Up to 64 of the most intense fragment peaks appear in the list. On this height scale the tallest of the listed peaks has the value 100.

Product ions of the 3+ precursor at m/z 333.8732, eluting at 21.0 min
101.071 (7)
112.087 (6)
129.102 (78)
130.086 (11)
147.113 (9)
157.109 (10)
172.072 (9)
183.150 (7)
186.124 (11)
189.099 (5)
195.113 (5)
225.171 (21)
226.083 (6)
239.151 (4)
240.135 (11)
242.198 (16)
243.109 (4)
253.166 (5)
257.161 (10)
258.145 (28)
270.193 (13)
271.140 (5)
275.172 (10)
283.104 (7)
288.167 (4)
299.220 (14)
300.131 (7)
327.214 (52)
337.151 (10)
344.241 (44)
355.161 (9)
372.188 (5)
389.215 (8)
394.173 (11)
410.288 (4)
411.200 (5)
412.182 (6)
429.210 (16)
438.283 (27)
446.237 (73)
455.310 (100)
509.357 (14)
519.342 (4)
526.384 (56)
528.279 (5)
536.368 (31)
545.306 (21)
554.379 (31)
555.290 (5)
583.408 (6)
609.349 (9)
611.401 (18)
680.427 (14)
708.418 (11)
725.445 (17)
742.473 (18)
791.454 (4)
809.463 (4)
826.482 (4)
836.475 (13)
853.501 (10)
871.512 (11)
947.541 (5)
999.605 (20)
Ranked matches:
* RIGKVGNQK: 99%
Mods: none
Molecular formula: C42H78N16O12
Calculated monoisotopic mass: 998.5985 Da
Precursor mass error: -0.7 ppm
Matched intensity: 75%
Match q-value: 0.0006
Neutral mass: 998.598 Da
Order not shown by the fragments: R1-I2
Annotation:
101.071 (7) "Q immonium"
112.087 (6) "R-NH3 immonium"
129.102 (78) "y1-H2O"
130.086 (11) "y1-NH3"
147.113 (9) "y1"
157.109 (10) "?"
172.072 (9) "internal GN"
183.150 (7) "?"
186.124 (11) "internal GK"
189.099 (5) "?"
195.113 (5) "y3++"
225.171 (21) "?"
226.083 (6) "?"
239.151 (4) "?"
240.135 (11) "?"
242.198 (16) "a2"
243.109 (4) "internal NQ"
253.166 (5) "b2-NH3"
257.161 (10) "y2-H2O"
258.145 (28) "y2-NH3"
270.193 (13) "b2"
271.140 (5) "internal VGN"
275.172 (10) "y2"
283.104 (7) "?"
288.167 (4) "?"
299.220 (14) "a3"
300.131 (7) "internal GNQ"
327.214 (52) "b3"
337.151 (10) "?"
344.241 (44) "?"
355.161 (9) "?"
372.188 (5) "y3-NH3"
389.215 (8) "y3"
394.173 (11) "?"
410.288 (4) "?"
411.200 (5) "?"
412.182 (6) "?"
429.210 (16) "y4-NH3"
438.283 (27) "b4-NH3"
446.237 (73) "y4"
455.310 (100) "b4"
509.357 (14) "?"
519.342 (4) "?"
526.384 (56) "a5"
528.279 (5) "y5-NH3"
536.368 (31) "b5-H2O"
545.306 (21) "y5"
554.379 (31) "b5"
555.290 (5) "?"
583.408 (6) "a6"
609.349 (9) "?"
611.401 (18) "b6"
680.427 (14) "?"
708.418 (11) "b7-NH3"
725.445 (17) "b7"
742.473 (18) "?"
791.454 (4) "?"
809.463 (4) "?"
826.482 (4) "y8-NH3"
836.475 (13) "b8-NH3"
853.501 (10) "b8"
871.512 (11) "?"
947.541 (5) "?"
999.605 (20) "precursor"

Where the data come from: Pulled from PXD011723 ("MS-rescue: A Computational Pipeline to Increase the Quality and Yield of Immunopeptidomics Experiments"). The sample is from Homo sapiens. Which protease was used? None; the peptides were measured undigested. Note that the instrument was Orbitrap Fusion Lumos.